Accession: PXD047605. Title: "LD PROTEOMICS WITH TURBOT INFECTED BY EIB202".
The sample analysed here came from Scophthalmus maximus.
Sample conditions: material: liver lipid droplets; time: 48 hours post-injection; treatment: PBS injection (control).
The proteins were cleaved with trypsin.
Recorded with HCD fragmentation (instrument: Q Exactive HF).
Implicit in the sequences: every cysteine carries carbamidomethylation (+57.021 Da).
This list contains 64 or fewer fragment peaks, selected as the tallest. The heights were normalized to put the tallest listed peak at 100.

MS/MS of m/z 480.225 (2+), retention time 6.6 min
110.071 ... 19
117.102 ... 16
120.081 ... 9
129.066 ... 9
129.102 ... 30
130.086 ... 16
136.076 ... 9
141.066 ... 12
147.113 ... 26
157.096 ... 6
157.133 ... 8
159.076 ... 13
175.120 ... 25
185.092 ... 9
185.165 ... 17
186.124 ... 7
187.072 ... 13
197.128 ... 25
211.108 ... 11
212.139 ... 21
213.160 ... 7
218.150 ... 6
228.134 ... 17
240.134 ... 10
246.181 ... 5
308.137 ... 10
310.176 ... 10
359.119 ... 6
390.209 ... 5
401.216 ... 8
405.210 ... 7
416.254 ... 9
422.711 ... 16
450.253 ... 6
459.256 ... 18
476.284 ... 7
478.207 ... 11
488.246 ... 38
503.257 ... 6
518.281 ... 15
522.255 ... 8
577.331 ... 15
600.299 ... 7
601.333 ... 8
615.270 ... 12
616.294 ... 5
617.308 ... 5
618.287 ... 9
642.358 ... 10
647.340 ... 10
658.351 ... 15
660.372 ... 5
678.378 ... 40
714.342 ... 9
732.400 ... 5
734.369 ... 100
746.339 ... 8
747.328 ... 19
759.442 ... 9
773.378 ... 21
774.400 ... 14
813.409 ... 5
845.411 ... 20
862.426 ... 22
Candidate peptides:
1) ADDGISPER (prob. 99%)
Modifications: none
Theoretical neutral mass: 958.4356 Da
Explained intensity: 16%
Cleavages seen: 6 of 8
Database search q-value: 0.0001
Precursor neutral mass: 958.435 Da
Residues whose order the peaks leave open: A1-D2, P7-E8
Ion assignments: y1 +R at 175.12 | y3 +PE at 401.22 | y4 +S at 488.25 | y5 +I at 601.33 | y6 +G at 658.35 | y7 +D at 773.38 | b2 +AD at 187.07 | b4 +DG at 359.12 | a2 at 159.08